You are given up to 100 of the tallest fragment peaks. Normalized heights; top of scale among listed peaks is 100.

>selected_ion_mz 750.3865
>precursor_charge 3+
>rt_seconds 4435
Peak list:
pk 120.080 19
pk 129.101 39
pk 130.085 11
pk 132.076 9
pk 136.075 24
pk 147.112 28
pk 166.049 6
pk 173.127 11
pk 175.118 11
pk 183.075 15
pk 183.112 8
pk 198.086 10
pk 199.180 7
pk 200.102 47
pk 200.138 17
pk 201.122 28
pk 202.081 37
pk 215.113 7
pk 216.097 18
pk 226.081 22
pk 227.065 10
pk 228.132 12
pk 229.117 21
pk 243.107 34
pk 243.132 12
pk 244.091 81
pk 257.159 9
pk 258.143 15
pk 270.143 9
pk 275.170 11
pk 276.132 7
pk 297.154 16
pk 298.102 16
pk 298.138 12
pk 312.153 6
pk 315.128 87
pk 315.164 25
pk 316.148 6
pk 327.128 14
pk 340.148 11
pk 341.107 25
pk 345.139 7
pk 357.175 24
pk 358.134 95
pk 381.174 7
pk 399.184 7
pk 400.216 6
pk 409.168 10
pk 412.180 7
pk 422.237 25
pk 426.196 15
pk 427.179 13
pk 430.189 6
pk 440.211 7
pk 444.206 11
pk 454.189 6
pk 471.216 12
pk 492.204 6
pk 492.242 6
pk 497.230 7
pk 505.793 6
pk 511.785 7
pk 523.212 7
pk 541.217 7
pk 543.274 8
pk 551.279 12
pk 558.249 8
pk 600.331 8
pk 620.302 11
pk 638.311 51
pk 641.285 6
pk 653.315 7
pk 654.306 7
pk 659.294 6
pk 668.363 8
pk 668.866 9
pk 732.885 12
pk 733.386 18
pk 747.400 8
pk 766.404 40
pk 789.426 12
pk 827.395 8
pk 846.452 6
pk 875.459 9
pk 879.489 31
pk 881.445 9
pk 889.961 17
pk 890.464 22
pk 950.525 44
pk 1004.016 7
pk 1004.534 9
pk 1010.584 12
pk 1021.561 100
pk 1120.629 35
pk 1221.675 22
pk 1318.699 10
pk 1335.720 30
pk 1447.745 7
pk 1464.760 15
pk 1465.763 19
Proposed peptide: [+43.0058]-AQDLSNLENTVAALKSEFQK (99%)
PTMs: carbamylation on the N-terminus
Theoretical neutral mass: 2248.1335 Da
Bond coverage: 18 of 19
From protein: Leucine zipper transcription factor-like protein 1 (LZTFL1, Q9NQ48)
Taxon: Homo sapiens
Residues the ladder does not order: A1-Q2
Fragment annotation: 120.080: imm(F) | 129.101: y1-H2O | 130.085: y1-NH3 | 147.112: y1 | 173.127: internal LS-CO | 183.112: internal LS-H2O | 198.086: internal NT-H2O | 200.138: internal NL-CO | 201.122: internal LS | 202.081: internal SN | 215.113: a2 | 216.097: internal NT | 226.081: b2-NH3 | 228.132: internal NL | 229.117: internal DL | 243.107: b2 | 243.132: internal LE | 244.091: internal QD | 257.159: y2-H2O | 258.143: y2-NH3 | 275.170: y2 | 276.132: internal FQ | 297.154: internal LSN-H2O | 298.138: internal DLS-H2O | 315.164: internal LSN | 316.148: internal DLS | 327.128: internal ENT-H2O | 341.107: b3-NH3 | 345.139: internal ENT | 357.175: internal QDL | 358.134: b3 | 422.237: y3 | 430.189: internal DLSN | 444.206: internal QDLS | 454.189: b4-NH3 | 471.216: b4 | 492.204: internal SEFQ | 492.242: internal KSEF | 541.217: b5-NH3 | 551.279: y4 | 558.249: b5 | 620.302: y5-H2O | 638.311: y5 | 668.363: y12++ | 668.866: y12++ isotope | 732.885: y13++ | 733.386: y13++ isotope | 766.404: y6 | 789.426: y14++ | 846.452: y15++ | 879.489: y7 | 881.445: y16-NH3++ | 889.961: y16++ | 890.464: y16++ isotope | 950.525: y8 | 1004.016: y18++ | 1004.534: y9-NH3 | 1021.561: y9 | 1120.629: y10 | 1221.675: y11 | 1318.699: y12-NH3 | 1335.720: y12 | 1447.745: y13-NH3 | 1464.760: y13 | 1465.763: y13 isotope

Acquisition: The sample under study is from Homo sapiens. Sample conditions: clinical group: histologically normal; time: fetal; material: testis; extract: basic reversed-phase peptide fractionation; method: basic reversed-phase fractionation, LTQ Orbitrap Elite; fraction: 24. Cleaved with trypsin. Precursor fragmentation: HCD.